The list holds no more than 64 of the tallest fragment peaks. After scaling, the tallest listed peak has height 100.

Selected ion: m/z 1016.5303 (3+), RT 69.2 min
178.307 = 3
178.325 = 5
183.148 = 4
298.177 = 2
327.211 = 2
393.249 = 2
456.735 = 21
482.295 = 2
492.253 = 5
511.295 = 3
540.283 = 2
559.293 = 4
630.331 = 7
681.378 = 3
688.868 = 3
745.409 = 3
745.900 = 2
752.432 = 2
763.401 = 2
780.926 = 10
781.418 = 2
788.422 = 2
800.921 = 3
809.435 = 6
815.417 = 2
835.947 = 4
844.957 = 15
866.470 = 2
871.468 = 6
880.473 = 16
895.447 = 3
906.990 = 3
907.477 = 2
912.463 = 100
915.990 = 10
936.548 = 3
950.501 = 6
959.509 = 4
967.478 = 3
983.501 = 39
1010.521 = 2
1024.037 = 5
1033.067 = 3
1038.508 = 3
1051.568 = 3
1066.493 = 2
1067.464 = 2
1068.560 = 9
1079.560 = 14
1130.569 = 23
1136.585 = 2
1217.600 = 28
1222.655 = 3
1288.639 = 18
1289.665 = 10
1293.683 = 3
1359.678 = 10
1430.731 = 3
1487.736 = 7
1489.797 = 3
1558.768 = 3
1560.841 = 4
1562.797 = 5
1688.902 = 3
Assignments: 559.293 y_4 | 630.331 y_5 | 815.417 y_7 | 912.463 y_8 | 456.735 y_8^2 | 983.501 y_9 | 492.253 y_9^2 | 1130.569 y_10 | 1217.600 y_11 | 1288.639 y_12 | 1359.678 y_13 | 1487.736 y_15 | 1558.768 y_16 | 327.211 b_3 | 511.295 b_5 | 1079.560 b_11 | 540.283 b_11^2 | 688.868 b_14^2 | 1489.797 b_15 | 745.409 b_15^2 | 1560.841 b_16 | 780.926 b_16^2 | 809.435 b_17^2 | 1688.902 b_18 | 844.957 b_18^2 | 880.473 b_19^2 | 915.990 b_20^2 | 959.509 b_21^2 | 1068.560 b_23^2 | 763.401 b_8-NH3 | 800.921 b_17-NH3^2 | 835.947 b_18-H2O^2 | 871.468 b_19-H2O^2 | 906.990 b_20-H2O^2 | 907.477 b_20-NH3^2 | 950.501 b_21-H2O^2 | 1024.037 b_22-H2O^2 | 1136.585 b_25-H2O^2 | 1051.568 a_11 | 1010.521 parent-H2O^3 | 298.177 internal LPS | 482.295 internal PISLA
Best match: GRLPSPTANNAPISLAGAAASFAPGQAQQQR (secure)
Modified residues: none
Chemical formula: C130H211N43O42
Calculated mass: 3046.5697 Da
Error: -0.2 ppm
Explained intensity: 86%
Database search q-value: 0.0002
Neutral mass: 3046.569 Da

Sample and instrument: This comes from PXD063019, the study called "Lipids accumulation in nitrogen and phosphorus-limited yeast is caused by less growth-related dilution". Species in the dataset: Yarrowia lipolytica and Rhodotorula toruloides. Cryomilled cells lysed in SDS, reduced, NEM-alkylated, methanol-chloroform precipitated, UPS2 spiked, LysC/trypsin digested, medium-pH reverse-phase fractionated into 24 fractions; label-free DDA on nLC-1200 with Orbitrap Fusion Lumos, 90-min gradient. Conditions of this sample: strain: IFO0880; material: cells; method: label-free data-dependent acquisition, Orbitrap Fusion Lumos. Peptides were produced with trypsin as the protease. The method of fragmentation was HCD.